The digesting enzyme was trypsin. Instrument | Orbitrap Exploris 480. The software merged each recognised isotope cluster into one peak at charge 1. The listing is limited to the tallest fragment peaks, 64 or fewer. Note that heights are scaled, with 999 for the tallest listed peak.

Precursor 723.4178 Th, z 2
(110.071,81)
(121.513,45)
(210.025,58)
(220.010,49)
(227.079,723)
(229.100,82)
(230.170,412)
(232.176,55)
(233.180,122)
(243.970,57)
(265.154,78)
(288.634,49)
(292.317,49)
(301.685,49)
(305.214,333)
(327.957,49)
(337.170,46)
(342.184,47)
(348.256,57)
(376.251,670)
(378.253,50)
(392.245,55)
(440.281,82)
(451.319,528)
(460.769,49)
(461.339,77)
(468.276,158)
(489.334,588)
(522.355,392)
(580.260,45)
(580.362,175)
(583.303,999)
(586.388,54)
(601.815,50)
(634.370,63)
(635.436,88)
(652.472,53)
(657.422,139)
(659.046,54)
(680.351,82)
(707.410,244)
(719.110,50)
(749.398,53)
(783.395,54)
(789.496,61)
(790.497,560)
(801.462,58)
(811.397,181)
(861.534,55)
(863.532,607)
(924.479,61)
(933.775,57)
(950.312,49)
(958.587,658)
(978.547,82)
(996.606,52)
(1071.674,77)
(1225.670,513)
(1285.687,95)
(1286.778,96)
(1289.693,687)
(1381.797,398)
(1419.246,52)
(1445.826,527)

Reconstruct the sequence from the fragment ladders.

Precursor m/z 723.4178, charge 2+, neutral mass 1444.821 Da.

Series: y; read from: C-terminus; start: water plus a proton (19.018):
y1 451.319: +432.301 = K(+304.21)
y2 522.355: +71.036 = A
y3 635.436: +113.081 = L/I
y5 863.532: +228.096 = possibly D + L/I, or E + V, or M + P, or N + N (order not shown)
Remaining mass between the last y ion and MH+: 582.30 = possibly D + Y, or F + M, or M + M(+15.99), after taking off the terminal +304.21 (order not shown)

Beginning at a proton (1.007), read the b ions from the N-terminus:
b1 468.276: +467.269 = Y with the terminal +304.21
b2 583.303: +115.027 = D
b3 680.351: +97.048 = P
b4 811.397: +131.046 = M
b5 924.479: +113.082 = L/I
Between the last b ion and the whole peptide (MH+ - H2O): 503.34 = possibly A + K(+304.21) (order not shown)

With a calculated mass of 1444.825 Da, (tmtpro)-YDPMIAK(tmtpro) is the matched peptide. Caveat: nothing in these steps tells L from I.

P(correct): 99%
Assignments: tag ion 305.214 | int(PMI) 342.184 | a1 440.281 | y1 451.319 | b1 468.276 | y2 522.355 | b2 583.303 | y3 635.436 | b3 680.351 | a4 783.395 | b4 811.397 | y5 863.532 | b5 924.479 | parent 1445.826